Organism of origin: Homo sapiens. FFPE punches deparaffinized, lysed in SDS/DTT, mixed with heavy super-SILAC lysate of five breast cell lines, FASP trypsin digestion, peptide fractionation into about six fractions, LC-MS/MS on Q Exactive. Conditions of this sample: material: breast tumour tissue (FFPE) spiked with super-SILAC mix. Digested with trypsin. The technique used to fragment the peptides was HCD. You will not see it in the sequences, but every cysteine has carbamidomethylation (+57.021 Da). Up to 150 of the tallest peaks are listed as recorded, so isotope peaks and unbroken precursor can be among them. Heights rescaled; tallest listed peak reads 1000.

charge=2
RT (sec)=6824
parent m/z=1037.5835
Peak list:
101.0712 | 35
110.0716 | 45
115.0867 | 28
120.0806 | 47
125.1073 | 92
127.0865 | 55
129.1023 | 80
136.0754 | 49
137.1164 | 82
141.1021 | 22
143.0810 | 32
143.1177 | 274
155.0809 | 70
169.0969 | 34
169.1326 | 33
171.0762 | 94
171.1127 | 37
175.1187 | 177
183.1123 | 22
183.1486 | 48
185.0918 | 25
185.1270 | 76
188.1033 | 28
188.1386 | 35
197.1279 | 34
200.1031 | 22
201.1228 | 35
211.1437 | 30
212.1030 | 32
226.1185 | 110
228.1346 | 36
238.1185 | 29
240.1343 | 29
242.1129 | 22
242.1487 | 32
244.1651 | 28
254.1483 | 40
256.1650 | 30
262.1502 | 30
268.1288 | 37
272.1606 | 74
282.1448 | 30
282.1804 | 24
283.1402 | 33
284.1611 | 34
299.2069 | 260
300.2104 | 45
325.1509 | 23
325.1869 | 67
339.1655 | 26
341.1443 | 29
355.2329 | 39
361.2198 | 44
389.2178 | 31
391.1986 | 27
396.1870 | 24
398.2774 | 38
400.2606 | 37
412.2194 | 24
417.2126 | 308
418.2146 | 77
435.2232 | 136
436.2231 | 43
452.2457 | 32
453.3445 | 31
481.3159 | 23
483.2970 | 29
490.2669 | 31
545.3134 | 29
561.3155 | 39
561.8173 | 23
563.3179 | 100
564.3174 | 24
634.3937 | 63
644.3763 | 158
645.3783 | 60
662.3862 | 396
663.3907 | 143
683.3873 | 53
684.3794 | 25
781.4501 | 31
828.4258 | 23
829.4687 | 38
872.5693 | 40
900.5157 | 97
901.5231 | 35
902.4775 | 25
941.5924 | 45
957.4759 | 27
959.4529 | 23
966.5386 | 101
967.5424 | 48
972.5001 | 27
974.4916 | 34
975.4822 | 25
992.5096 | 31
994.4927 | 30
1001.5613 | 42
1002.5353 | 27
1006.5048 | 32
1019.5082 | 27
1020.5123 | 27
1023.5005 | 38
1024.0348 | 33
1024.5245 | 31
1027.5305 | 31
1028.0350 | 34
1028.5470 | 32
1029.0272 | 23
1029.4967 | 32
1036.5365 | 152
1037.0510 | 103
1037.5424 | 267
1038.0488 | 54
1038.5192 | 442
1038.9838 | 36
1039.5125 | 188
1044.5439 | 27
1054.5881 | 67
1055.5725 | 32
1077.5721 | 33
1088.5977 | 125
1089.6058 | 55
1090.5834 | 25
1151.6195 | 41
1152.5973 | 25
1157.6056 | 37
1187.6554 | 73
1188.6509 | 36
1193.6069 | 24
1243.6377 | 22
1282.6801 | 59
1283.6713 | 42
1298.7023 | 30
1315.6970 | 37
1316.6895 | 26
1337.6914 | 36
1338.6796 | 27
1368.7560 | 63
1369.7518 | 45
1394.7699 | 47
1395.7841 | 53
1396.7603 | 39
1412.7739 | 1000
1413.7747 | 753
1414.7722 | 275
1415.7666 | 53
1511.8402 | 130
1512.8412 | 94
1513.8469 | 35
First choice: [+42.0106]-YTKKVPQVSTPTLVEVSR
Reliability: very high
PTMs: acetylation on the N-terminus
Elemental formula: C93H156N24O29
Error: +2.6 ppm
Backbone bonds with an ion: 10 of 17
Source protein: Albumin (ALB, P02768)
Location: 435-452
Protein's organism: Homo sapiens
Observed mass: 2073.152 Da
Peak labels:
m/z 175.12: y1
m/z 262.15: y2
m/z 361.22: y3
m/z 900.52: y8
m/z 1001.56: y9
m/z 1088.60: y10
m/z 1187.66: y11
m/z 1412.77: y13
m/z 1511.84: y14
m/z 435.22: b3
m/z 563.32: b4
m/z 662.39: b5
m/z 1298.70: y12-NH3
m/z 1394.77: y13-H2O
m/z 417.21: b3-H2O
m/z 644.38: b5-H2O
m/z 634.39: a5
m/z 169.13: internal VP-CO
m/z 197.13: internal VP
m/z 226.12: internal PQ
m/z 228.13: internal QV
m/z 325.19: internal VPQ
m/z 412.22: internal PQVS
m/z 101.07: Q immonium
m/z 136.08: Y immonium
m/z 418.21: b3-H2O M+1
m/z 436.22: b3 M+1
m/z 564.32: b4 M+1
m/z 645.38: b5-H2O M+1
m/z 663.39: b5 M+1
m/z 901.52: y8 M+1
m/z 1089.61: y10 M+1
m/z 1188.65: y11 M+1
m/z 1395.78: y13-H2O M+1
m/z 1413.77: y13 M+1
m/z 1414.77: y13 M+2
m/z 1415.77: y13 M+3
m/z 1512.84: y14 M+1
m/z 1513.85: y14 M+2